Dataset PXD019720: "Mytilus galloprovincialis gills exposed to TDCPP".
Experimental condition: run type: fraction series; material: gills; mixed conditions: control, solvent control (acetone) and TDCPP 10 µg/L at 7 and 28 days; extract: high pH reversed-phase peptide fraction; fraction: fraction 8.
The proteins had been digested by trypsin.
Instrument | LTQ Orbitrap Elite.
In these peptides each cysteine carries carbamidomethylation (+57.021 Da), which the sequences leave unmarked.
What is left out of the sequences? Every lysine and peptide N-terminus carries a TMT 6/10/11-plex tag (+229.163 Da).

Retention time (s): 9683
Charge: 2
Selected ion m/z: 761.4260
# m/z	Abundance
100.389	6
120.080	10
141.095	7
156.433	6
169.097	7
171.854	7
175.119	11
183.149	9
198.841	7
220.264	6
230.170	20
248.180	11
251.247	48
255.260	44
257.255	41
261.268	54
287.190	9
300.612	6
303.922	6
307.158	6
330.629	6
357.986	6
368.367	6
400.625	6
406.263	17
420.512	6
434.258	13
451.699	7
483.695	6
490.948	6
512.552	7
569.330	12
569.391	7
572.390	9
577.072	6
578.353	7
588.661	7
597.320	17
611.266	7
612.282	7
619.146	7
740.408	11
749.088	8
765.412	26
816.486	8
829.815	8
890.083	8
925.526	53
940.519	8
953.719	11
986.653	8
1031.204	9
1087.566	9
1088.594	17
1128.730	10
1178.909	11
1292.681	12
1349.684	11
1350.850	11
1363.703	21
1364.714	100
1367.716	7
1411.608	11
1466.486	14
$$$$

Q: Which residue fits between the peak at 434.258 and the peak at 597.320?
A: Gap of 163.062 observed, consistent with residue mass 163.063 for tyrosine (Y).

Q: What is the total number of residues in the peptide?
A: Residue count: 11.

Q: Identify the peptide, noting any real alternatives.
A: GFYPAPLCVLR [99%]

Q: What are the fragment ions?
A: imm. F (120.080), y1 (175.119), tag ion (230.170), b1 (287.190), a2 (406.263), b2 (434.258), a3 (569.330), b3 (597.320), y6-NH3 (740.408), b5 (765.412), y8 (925.526), y9 (1088.594)